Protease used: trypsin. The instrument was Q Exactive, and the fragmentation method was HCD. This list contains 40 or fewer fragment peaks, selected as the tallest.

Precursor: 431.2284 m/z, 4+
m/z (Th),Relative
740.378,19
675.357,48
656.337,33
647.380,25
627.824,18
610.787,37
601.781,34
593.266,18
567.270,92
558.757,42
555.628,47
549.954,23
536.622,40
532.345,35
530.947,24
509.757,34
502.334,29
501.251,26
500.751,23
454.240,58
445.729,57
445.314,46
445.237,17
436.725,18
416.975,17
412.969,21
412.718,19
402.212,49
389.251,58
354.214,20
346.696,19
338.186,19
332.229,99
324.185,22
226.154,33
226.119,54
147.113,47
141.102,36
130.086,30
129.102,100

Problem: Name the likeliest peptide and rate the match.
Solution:
- KPQPSHQSQDSLK(+114.04)K, probability 0.98

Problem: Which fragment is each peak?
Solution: 129.102: y1-H2O; 130.086: y1-NH3; 147.113: y1; 226.119: internal PQ; 226.154: b2; 338.186: b6^2; 354.214: b3; 389.251: y2; 402.212: b7^2; 436.725: b8-H2O^2; 445.729: b8^2; 500.751: b9-H2O^2; 501.251: b9-H2O^2 13C; 502.334: y3; 509.757: b9^2; 558.757: b10-NH3^2; 567.270: b10^2; 601.781: b11-H2O^2; 610.787: b11^2; 675.357: b6

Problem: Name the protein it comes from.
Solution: Membrane-spanning 4-domains subfamily A member 6D (Ms4a6d, Q99N07), residues 26 to 39.

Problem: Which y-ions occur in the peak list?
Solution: y1, y2 and y3.